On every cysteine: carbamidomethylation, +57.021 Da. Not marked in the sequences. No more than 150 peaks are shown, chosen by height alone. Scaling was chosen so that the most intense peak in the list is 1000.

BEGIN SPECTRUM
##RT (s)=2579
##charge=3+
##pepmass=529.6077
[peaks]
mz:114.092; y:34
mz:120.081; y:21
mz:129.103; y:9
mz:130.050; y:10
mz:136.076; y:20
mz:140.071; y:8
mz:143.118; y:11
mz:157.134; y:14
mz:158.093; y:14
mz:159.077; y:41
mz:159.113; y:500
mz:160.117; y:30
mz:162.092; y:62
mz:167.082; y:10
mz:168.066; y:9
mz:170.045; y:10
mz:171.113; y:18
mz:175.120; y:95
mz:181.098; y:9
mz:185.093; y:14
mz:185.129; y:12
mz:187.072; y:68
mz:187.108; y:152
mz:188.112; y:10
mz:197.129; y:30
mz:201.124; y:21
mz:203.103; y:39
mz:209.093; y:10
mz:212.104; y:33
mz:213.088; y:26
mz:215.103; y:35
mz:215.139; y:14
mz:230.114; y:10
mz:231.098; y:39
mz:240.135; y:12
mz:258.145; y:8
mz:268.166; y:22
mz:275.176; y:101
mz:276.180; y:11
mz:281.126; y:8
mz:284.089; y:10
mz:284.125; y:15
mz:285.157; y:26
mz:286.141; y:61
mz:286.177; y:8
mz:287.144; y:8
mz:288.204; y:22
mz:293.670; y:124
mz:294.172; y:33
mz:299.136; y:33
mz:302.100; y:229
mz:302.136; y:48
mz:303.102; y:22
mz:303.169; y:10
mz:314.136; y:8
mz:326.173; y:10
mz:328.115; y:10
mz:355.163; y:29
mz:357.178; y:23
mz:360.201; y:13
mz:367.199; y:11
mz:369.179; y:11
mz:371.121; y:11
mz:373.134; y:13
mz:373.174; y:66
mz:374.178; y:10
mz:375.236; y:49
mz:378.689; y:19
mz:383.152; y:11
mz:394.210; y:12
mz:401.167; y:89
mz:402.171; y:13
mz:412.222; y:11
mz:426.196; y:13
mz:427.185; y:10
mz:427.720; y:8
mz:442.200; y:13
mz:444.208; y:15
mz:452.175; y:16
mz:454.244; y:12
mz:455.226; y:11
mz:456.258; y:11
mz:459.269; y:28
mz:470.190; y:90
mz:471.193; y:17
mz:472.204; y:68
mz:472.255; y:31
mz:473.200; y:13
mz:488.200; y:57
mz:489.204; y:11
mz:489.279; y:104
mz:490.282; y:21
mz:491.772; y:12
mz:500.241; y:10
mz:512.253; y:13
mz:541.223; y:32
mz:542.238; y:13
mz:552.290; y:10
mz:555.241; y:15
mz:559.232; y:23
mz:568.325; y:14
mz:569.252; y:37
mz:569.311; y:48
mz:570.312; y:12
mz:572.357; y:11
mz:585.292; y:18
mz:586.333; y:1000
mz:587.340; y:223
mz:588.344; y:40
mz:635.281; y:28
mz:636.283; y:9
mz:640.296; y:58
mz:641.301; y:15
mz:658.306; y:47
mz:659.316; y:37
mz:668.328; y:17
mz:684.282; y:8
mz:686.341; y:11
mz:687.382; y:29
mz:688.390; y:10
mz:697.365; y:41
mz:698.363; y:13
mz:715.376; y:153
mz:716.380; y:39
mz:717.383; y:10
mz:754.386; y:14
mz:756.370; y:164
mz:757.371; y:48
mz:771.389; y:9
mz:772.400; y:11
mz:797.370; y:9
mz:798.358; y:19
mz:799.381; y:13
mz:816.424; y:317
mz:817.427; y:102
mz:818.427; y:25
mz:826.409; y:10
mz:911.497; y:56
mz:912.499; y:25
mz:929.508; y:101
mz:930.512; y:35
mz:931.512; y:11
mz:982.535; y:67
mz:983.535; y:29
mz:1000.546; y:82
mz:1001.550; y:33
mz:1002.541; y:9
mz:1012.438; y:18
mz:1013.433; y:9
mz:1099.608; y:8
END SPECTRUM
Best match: SVDADVALTEPNSLR - 99%
Modified residues: none
Formula: C66H111N19O26
Monoisotopic mass: 1585.7948 Da
Intensity explained: 79%
Bond coverage: 13 of 14
Organism: Homo sapiens
Measured neutral mass: 1585.801 Da
Order not shown by the fragments: S1-V2
Ions assigned: 143.118 internal VA-CO, 157.134 internal AL-CO, 158.093 y1-NH3, 159.077 internal DA-CO, 159.113 a2, 160.117 a2 13C, 171.113 internal VA, 175.120 y1, 185.129 internal AL, 187.072 internal DA, 187.108 b2, 188.112 b2 13C, 197.129 internal LT-H2O, 201.124 internal SL, 203.103 internal TE-CO, 212.104 internal PN, 213.088 internal TE-H2O, 215.103 internal VD, 215.139 internal LT, 231.098 internal TE, 268.166 internal ALT-H2O, 281.126 internal PNS-H2O, 284.125 b3-H2O, 285.157 y5-NH3^2+, 286.141 internal VDA, 286.177 internal ALT, 287.144 internal VDA 13C, 288.204 y2, 293.670 y5^2+, 294.172 y5^2+ 13C, 299.136 internal PNS, 302.100 internal DAD, 302.136 b3, 303.102 internal DAD 13C, 355.163 b4-H2O, 357.178 internal ADVA, 373.174 b4, 374.178 b4 13C, 375.236 y3, 401.167 internal VDAD, 402.171 internal VDAD 13C, 412.222 internal PNSL, 456.258 y8-H2O^2+, 470.190 b5-H2O, 471.193 b5-H2O 13C, 472.255 y4-NH3, 488.200 b5, 489.204 b5 13C, 489.279 y4, 490.282 y4 13C, 491.772 y9-H2O^2+, 568.325 y5-H2O, 569.311 y5-NH3, 570.312 y5-NH3 13C, 586.333 y5, 587.340 y5 13C, 588.344 y5 13C2, 640.296 b7-H2O, 641.301 b7-H2O 13C, 658.306 b7, 659.316 b7 13C, 697.365 y6-H2O, 698.363 y6-H2O 13C, 715.376 y6, 716.380 y6 13C, 717.383 y6 13C2, 771.389 b8, 816.424 y7, 817.427 y7 13C, 818.427 y7 13C2, 911.497 y8-H2O, 912.499 y8-H2O 13C, 929.508 y8, 930.512 y8 13C, 931.512 y8 13C2, 982.535 y9-H2O, 983.535 y9-H2O 13C, 1000.546 y9, 1001.550 y9 13C, 1099.608 y10

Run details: The sample material stems from Homo sapiens. Tandem mass spectra were obtained by HCD.